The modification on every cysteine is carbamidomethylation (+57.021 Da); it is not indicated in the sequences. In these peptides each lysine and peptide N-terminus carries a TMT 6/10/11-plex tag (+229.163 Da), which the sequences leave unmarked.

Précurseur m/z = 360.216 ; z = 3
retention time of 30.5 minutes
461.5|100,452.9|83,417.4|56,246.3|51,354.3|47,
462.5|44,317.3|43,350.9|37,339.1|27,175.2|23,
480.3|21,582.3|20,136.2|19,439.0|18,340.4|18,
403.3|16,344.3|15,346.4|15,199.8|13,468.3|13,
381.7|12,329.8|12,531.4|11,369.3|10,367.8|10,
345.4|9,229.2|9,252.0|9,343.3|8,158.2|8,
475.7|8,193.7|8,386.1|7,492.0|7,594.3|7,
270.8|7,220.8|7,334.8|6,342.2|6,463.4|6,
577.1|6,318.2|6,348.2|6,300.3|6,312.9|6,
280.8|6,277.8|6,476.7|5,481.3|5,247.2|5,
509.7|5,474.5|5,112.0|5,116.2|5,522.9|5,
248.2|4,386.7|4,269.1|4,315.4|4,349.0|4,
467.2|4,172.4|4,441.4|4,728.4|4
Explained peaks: y1 at 175.2, y2 at 246.3, y3 at 317.3, y4 at 480.3, y5 at 594.3, b4^2+ at 381.7, b5^2+ at 417.4, b6^2+ at 452.9, y1-NH3 at 158.2, y2-NH3 at 229.2, b3-NH3 at 582.3, prec-H2O^3+ at 354.3, imm. Y at 136.2, y4 isotope at 481.3
Match: RVNYAAR 99%
PTMs: only the fixed ones
Share of listed intensity explained: 42%
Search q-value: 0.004
Protein match: DNA-directed RNA polymerase subunit (PAPYR_4329, A0ABQ8UK52)
Protein's organism: Paratrimastix pyriformis
Residues whose order the peaks leave open: R1-V2

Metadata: Species: Paratrimastix pyriformis. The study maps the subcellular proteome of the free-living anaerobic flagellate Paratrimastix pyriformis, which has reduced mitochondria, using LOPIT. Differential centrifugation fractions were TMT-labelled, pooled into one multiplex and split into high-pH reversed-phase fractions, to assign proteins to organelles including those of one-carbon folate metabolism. Experimental condition: material: cells; tmt channels: differential centrifugation subcellular fractions (LOPIT). Proteolytic enzyme: trypsin. Spectra were recorded on Orbitrap Fusion using CID fragmentation. Fragment masses are of low resolution, good to about 0.5 m/z.